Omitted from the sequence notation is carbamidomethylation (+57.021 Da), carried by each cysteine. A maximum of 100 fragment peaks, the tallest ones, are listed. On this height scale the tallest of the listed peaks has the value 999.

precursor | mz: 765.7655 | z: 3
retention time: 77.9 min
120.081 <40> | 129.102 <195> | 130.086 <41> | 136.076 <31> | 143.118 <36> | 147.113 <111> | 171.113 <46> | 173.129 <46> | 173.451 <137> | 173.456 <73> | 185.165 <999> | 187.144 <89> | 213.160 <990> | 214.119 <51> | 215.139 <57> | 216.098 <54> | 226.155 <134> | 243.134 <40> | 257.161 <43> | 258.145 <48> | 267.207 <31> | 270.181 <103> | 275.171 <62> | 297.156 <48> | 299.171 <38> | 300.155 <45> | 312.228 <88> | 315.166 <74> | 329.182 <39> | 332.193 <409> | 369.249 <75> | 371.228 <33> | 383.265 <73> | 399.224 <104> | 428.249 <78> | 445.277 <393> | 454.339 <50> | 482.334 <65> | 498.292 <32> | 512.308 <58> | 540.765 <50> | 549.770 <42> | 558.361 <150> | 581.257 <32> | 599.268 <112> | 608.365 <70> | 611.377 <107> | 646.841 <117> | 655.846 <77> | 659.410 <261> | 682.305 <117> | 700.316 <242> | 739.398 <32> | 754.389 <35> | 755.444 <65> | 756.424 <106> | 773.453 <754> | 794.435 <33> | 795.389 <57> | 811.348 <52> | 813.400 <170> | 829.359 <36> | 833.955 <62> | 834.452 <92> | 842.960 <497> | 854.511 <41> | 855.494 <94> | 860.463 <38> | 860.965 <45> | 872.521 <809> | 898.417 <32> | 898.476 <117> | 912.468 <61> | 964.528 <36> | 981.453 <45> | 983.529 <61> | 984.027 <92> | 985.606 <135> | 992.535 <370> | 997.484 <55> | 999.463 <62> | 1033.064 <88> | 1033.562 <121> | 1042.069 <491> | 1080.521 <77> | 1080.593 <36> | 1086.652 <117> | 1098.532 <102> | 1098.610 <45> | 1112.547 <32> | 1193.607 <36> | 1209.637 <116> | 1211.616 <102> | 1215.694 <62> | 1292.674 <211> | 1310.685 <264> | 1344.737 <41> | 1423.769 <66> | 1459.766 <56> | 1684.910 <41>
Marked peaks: 185.165 [a2]; 213.160 [b2]; 872.521 [y8]; 773.453 [y7]; 842.960 [y15(2+)]; 1042.069 [y19(2+)]; 332.193 [y3]; 445.277 [y4]; 992.535 [y18(2+)]; 1310.685 [b12]; 659.410 [y6]; 700.316 [int. PKDEET]; 1292.674 [b12-H2O]; 129.102 [y1-H2O]; 558.361 [y5]; 985.606 [y9]; 226.155 [int. PK]; 1033.562 [y19-NH3(2+)]; 1086.652 [y10]; 646.841 [b12-H2O(2+)]; 898.476 [y16-H2O(2+)]; 1209.637 [b11]; 599.268 [int. PKDEE]; 147.113 [y1]; 611.377 [b6]; 756.424 [y7-NH3]; 399.224 [int. VGLE]; 270.181 [int. LVG]; 855.494 [y8-NH3]; 984.027 [y18-NH3(2+)]; 834.452 [y15-NH3(2+)]; 187.144 [int. TI-CO]; 312.228 [b3]; 1033.064 [y19-H2O(2+)]; 428.249 [y4-NH3]; 655.846 [b12(2+)]; 369.249 [b4]; 315.166 [y3-NH3]; 383.265 [int. LVGL]; 1423.769 [b13]; 482.334 [b5]; 755.444 [y7-H2O]; 275.171 [y2]; 833.955 [y15-H2O(2+)]; 1215.694 [y11]; 983.529 [y18-H2O(2+)]; 215.139 [int. TI]; 1459.766 [y13]; 216.098 [int. NT]; 214.119 [int. VN]; 454.339 [a5]; 258.145 [y2-NH3]; 171.113 [int. GL]; 1098.610 [y20(2+)]; 300.155 [int. GLE]; 860.965 [b16-H2O(2+) 13C]; 257.161 [y2-H2O]; 854.511 [y8-H2O]; 1344.737 [y12]; 1684.910 [y15]; 130.086 [y1-NH3]; 243.134 [int. LE]; 329.182 [int. NTI]; 860.463 [b16-H2O(2+)]; 299.171 [int. LGQ]; 143.118 [int. GL-CO]; 1080.593 [b10]; 794.435 [y14(2+)]
Candidates:
- VLVGLEPKDEETIVNTILGQK (very high, 99%)
Modified residues: none
Molecular formula: C102H175N25O34
Calculated mass: 2294.2733 Da
Backbone bonds with an ion: 20 of 20
Source protein: Chromosome-partitioning protein ParB (parB, A0AA86DYS5)
Organism: Sulfurospirillum multivorans
Order taken from the database: none

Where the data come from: Species in the dataset: Sulfurospirillum multivorans and Sulfurospirillum cavolei NBRC 109482. Recorded for this sample: material: cells; extract: crude extract, short SDS gel cleanup. Proteolysis was carried out with trypsin. Setup: Orbitrap Fusion, HCD.